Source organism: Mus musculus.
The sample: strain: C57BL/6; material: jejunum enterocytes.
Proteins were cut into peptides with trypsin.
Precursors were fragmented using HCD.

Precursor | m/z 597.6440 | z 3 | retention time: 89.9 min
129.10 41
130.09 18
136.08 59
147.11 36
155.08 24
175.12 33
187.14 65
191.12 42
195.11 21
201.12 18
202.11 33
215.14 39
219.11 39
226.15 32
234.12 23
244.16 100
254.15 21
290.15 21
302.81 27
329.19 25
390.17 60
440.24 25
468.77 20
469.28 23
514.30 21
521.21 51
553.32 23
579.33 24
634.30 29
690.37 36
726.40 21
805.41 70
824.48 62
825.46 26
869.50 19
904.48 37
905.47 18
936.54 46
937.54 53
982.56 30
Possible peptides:
#1 NFQMIPGVVDGEFLPK (99%)
Modifications: none | Elemental formula: C83H127N19O23S | Theoretical neutral mass: 1789.9073 Da | Bonds covered: 8 of 15 | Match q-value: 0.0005 | From protein: Carboxylic ester hydrolase (Ces2g, E9PV38) | Protein's organism: Mus musculus | Order taken from the database: N1-Q3, P6-V8, G11-L14
Peak labels:
129.10 41 y(1)-H2O
130.09 18 y(1)-NH3
136.08 59 none
147.11 36 y(1)
155.08 24 none
175.12 33 none
187.14 65 none
191.12 42 none
195.11 21 none
201.12 18 none
202.11 33 none
215.14 39 none
219.11 39 none
226.15 32 y(2)-H2O
234.12 23 a(2)
244.16 100 y(2)
254.15 21 int PGV
290.15 21 none
302.81 27 none
329.19 25 none
390.17 60 b(3)
440.24 25 none
468.77 20 none
469.28 23 none
514.30 21 none
521.21 51 b(4)
553.32 23 none
579.33 24 none
634.30 29 b(5)
690.37 36 y(6)
726.40 21 none
805.41 70 y(7)
824.48 62 none
825.46 26 none
869.50 19 none
904.48 37 y(8)
905.47 18 none
936.54 46 none
937.54 53 none
982.56 30 none